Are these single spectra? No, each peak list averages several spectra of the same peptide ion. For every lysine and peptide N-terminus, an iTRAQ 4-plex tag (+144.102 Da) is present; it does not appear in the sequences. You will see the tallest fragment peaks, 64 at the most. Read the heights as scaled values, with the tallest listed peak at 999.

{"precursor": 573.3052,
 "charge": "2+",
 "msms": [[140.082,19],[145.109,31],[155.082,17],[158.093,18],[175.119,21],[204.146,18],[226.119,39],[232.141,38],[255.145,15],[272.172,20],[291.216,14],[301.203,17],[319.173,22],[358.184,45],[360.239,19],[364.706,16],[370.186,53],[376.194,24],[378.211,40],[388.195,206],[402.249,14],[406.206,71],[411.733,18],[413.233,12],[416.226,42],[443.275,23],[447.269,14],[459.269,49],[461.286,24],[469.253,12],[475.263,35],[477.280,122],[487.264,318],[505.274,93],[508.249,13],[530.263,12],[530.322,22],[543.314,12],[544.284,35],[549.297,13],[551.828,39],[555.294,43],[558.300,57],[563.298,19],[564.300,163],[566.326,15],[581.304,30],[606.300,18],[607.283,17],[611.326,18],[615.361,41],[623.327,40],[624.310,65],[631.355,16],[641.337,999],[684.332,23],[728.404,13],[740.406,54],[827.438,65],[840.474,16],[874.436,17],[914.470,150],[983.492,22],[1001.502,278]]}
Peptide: SSSVPQGSPR (0.99)
PTMs: only the fixed ones
Chemical formula: C44[13C]3H80N15[15N]O17
Share of listed intensity explained: 70%
Explained peaks:
m/z 641.337: y6
m/z 487.264: b4-H2O
m/z 388.195: b3-H2O
m/z 564.300: precursor-H2O^2+
m/z 914.470: y9
m/z 477.280: a4
m/z 505.274: b4
m/z 406.206: b3
m/z 624.310: y6-NH3
m/z 827.438: y8
m/z 740.406: y7
m/z 416.226: y4
m/z 378.211: a3
m/z 623.327: y6-H2O
m/z 226.119: internal-PQ
m/z 232.141: b1
m/z 544.284: y5
m/z 145.109: whole tag
m/z 319.173: b2
m/z 175.119: y1
m/z 272.172: y2
m/z 204.146: a1
m/z 158.093: y1-NH3
m/z 874.436: b8
m/z 255.145: y2-NH3

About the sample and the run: Organism(s): Plasmodium falciparum. Tandem mass spectra were obtained by HCD.